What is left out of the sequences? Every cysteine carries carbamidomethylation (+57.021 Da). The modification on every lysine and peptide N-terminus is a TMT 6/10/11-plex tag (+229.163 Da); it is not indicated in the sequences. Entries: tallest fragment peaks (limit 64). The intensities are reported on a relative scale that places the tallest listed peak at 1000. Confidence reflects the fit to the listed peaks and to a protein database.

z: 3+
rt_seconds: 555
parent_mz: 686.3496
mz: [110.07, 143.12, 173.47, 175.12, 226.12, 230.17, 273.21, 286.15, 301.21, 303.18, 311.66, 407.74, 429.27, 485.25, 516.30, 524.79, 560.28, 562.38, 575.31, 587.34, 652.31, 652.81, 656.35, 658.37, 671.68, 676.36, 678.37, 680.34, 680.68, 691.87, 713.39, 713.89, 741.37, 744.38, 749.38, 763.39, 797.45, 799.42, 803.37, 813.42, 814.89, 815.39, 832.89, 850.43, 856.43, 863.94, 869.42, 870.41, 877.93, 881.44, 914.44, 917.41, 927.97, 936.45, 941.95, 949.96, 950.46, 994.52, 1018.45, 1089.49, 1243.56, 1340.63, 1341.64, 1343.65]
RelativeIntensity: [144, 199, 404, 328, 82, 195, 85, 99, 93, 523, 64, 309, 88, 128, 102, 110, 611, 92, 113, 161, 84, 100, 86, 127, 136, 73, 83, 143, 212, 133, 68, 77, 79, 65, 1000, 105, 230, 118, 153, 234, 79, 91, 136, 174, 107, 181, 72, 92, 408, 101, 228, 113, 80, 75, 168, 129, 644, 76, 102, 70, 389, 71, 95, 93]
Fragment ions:
- 175.12: y1
- 226.12: internal-PGA
- 230.17: cleaved tag
- 273.21: a1
- 286.15: y2-NH3
- 301.21: b1
- 303.18: y2
- 407.74: b6++
- 429.27: b2
- 516.30: b3
- 560.28: y4
- 587.34: b4
- 656.35: b12++
- 658.37: b5
- 680.34: p-H2O+++
- 680.68: p-NH3+++
- 691.87: b13++
- 749.38: b14++
- 797.45: b6-NH3
- 803.37: y7
- 813.42: b15++
- 814.89: y16++
- 815.39: y16++ iso1
- 869.42: b16-NH3++
- 870.41: y17-NH3++
- 877.93: b16++
- 917.41: y8
- 1018.45: y9
- 1089.49: y10
- 1243.56: y12
Best candidate: AQSAARPGATNGADQEQR (prob. 99%)
Monoisotopic mass: 2056.0249 Da; Explained intensity: 58%; Bonds covered: 16 of 17; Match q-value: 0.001; Observed mass: 2056.027 Da

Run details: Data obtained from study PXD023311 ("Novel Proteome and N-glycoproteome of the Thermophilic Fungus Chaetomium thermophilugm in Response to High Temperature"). Sample species: Thermochaetoides thermophila. Sample details: strain: CGMCC 3.17990; material: mycelium; medium: CCM medium; time: 3 days growth; temperature: 30, 50 and 55 °C mixed in one TMT set; fraction: 3. Digestion: trypsin. The instrument was Q Exactive Plus, and the fragmentation method was HCD.